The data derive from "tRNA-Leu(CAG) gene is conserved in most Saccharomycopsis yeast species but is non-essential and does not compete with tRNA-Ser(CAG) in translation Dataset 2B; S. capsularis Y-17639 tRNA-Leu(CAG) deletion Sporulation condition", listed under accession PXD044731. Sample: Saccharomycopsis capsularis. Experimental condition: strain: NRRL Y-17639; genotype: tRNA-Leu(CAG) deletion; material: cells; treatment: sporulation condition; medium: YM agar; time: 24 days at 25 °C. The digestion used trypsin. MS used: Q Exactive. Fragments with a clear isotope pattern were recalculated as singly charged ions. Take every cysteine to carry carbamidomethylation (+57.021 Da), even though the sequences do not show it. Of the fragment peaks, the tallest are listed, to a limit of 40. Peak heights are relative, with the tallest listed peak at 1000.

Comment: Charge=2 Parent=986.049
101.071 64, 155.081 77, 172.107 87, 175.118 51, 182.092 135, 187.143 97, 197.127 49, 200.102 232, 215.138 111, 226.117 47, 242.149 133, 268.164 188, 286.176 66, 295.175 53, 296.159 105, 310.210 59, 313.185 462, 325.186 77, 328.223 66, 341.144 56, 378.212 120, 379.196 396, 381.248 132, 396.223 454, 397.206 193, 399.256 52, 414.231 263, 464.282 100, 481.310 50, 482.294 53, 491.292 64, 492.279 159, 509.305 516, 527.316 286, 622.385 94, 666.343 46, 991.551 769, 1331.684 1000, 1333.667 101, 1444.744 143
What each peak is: 175.118 [y1 +R]; 991.551 [y9]; 1331.684 [y12 +PQD]; 666.343 [y12++]; 200.102 [b2 +QA]; 313.185 [b3 +I]; 414.231 [b4 +T]; 527.316 [b5 +I]; 182.092 [b2-H2O]; 295.175 [b3-H2O]; 296.159 [b3-NH3]; 396.223 [b4-H2O]; 397.206 [b4-NH3]; 509.305 [b5-H2O]; 622.385 [b6-H2O]; 101.071 [a1]; 172.107 [a2]; 187.143 [internal IT-CO]; 197.127 [internal IT-H2O]; 215.138 [internal IT]; 226.117 [internal PQ]; 268.164 [internal AIT-H2O]; 286.176 [internal AIT]; 310.210 [internal ITI-H2O]; 328.223 [internal ITI]; 341.144 [internal PQD]; 399.256 [internal AITI]
Proposed sequence: QAITIIPQDPTLFSGTIR
Probability correct: 90%
Modified residues: none | Molecular formula: C89H147N23O27 | Monoisotopic mass: 1970.0837 Da | Share of listed intensity explained: 78% | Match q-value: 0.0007